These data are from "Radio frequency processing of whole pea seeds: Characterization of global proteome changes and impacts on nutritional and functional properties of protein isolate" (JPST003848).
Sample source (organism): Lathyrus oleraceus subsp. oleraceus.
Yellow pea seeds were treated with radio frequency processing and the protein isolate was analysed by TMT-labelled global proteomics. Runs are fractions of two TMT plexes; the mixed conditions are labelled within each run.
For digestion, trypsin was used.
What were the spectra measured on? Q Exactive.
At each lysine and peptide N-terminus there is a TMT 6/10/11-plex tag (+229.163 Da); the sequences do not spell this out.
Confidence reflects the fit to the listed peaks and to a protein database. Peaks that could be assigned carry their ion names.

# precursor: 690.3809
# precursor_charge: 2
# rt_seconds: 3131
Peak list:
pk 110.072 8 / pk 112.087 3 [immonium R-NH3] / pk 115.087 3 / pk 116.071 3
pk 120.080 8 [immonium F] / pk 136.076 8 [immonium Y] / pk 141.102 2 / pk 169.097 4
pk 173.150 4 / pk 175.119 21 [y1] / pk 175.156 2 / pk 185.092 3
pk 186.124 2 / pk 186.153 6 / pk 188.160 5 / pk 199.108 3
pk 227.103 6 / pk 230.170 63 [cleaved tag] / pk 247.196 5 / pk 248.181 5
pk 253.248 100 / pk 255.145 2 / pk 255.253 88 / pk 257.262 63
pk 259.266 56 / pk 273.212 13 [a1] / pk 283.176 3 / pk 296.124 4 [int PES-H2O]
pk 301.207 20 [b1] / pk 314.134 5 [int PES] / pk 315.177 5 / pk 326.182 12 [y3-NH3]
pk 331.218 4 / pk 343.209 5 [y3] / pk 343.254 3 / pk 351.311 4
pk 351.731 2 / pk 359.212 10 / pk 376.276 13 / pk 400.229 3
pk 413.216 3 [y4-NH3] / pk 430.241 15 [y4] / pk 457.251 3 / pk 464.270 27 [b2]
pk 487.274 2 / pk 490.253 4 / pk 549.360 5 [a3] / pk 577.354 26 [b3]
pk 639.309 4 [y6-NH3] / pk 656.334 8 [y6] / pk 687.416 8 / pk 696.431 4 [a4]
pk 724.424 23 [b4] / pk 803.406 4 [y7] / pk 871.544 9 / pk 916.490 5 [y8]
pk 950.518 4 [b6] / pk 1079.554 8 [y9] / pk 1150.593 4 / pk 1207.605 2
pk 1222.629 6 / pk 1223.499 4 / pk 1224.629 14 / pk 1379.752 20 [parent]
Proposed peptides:
#1 AYLFPESPAR (firm, 99%)
Elemental formula: C62[13C]4H99N14[15N]O17
Error: +1.8 ppm
Explained intensity: 40%
Cleavages seen: 7 of 9